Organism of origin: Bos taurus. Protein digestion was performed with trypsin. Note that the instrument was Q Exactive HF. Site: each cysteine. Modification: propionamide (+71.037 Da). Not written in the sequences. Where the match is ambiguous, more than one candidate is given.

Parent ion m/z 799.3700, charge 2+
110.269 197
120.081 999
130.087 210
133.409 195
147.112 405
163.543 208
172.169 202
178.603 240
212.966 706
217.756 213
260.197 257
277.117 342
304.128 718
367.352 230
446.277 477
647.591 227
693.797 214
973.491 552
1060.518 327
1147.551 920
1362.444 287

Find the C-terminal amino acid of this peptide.
K = lysine.

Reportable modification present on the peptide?
No reportable modification.

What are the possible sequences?
SSFESSCPQQWIK
How sure: 99%

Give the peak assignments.
147.112 [y1], 260.197 [y2], 446.277 [y3], 973.491 [y7], 1060.518 [y8], 1147.551 [y9], 130.087 [y1-NH3], 304.128 [b3-H2O], 277.117 [internal FE], 120.081 [immonium F]

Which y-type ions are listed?
y1, y2, y3, y7, y8 and y9.

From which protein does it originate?
Cytochrome c oxidase assembly factor 6 homolog (COA6, Q2M2S5), residues 38 to 50.

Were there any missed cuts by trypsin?
The peptide contains none.

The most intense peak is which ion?
The peak at m/z 120.081 is immonium F: the immonium ion of phenylalanine.